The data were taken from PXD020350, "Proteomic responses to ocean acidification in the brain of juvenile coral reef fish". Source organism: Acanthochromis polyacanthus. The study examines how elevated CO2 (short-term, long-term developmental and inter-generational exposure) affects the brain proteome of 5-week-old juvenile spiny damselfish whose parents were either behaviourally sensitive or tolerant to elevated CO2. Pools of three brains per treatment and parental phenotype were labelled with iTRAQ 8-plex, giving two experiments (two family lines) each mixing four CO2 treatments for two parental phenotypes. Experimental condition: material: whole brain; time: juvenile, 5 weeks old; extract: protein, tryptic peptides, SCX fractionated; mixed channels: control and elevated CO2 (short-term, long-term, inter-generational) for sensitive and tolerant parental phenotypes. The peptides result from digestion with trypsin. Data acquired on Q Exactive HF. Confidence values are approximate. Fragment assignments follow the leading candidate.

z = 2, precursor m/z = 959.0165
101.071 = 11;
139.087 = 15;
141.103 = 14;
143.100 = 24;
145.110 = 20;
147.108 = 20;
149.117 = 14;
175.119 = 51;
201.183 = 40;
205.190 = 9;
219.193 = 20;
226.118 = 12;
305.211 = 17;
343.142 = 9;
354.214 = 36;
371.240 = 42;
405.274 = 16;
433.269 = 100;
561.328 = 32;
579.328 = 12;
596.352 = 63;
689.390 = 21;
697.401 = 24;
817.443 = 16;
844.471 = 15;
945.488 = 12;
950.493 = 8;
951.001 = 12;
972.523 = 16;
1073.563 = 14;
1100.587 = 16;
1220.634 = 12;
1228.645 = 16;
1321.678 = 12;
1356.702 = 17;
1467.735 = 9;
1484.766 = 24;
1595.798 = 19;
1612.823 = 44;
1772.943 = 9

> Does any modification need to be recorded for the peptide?
Yes, it carries an iTRAQ 8-plex tag on the N-terminus.

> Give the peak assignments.
y1 +R 175.119, y3 +PV 371.240, y5 +PQ 596.352, y6 +T 697.401, y7 +F 844.471, y8 +Q 972.523, y9 +Q 1100.587, y10 +Q 1228.645, y11 +Q 1356.702, y12 +Q 1484.766, b1 +[iTRAQ8plex]-Q 433.269, b2 +Q 561.328, b3 +Q 689.390, b4 +Q 817.443, b6 +QQ 1073.563, b7 +F 1220.634, b8 +T 1321.678, y3-17 354.214, y5-17 579.328, y12-17 1467.735, a1 405.274, precursor-17(2+) 950.493, internal-PQ 226.118, immonium Q 101.071, intact tag 305.211, precursor-17(2+) M+1 951.001

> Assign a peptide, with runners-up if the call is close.
[iTRAQ8plex]-QQQQQQFTPQPVR
Confidence: 99%

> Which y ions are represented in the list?
y1, y3, y5, y6, y7, y8, y9, y10, y11 and y12.